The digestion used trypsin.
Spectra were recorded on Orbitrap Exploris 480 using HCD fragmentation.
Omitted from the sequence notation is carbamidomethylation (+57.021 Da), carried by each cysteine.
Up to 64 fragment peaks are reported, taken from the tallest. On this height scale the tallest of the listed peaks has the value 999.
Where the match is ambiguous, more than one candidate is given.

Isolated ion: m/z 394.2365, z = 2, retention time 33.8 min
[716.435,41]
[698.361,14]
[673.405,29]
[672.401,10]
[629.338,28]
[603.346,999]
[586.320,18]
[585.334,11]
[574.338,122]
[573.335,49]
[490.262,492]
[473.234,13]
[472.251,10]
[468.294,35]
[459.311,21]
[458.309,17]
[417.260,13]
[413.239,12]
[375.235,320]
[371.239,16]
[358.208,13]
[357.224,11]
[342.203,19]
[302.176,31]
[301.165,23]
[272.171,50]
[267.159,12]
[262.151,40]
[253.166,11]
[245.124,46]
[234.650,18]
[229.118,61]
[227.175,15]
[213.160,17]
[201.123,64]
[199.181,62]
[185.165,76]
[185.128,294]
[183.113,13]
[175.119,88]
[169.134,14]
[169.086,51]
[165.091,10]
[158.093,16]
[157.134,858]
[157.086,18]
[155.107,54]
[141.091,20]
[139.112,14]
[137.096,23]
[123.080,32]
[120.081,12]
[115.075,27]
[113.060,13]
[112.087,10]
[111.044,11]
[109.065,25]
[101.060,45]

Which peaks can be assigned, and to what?
immonium R-17 = 112.09; a2 = 157.13; y1-17 = 158.09; y1 = 175.12; int(LS-18) = 183.11; b2 = 185.13; int(LL-28) = 199.18; int(LS) = 201.12; int(LL) = 227.18; int(LD) = 229.12; y2-17 = 245.12; y2 = 262.15; y5^2 = 302.18; int(LLD) = 342.20; y3-18 = 357.22; y3-17 = 358.21; y3 = 375.24; b4 = 413.24; y4-18 = 472.25; y4-17 = 473.23; y4 = 490.26; y5-18 = 585.33; y5-17 = 586.32; y5 = 603.35; y6 = 716.44

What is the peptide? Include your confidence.
#1 ALLDLSR (prob. 99%)

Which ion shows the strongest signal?
The peak at m/z 603.346 comes from y5, that is, the last 5 residues (LDLSR), charge 1+.

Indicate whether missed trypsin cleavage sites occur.
Count: 0.

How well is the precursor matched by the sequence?
m/z calculated: 394.2373. Resulting error: -1.9 ppm.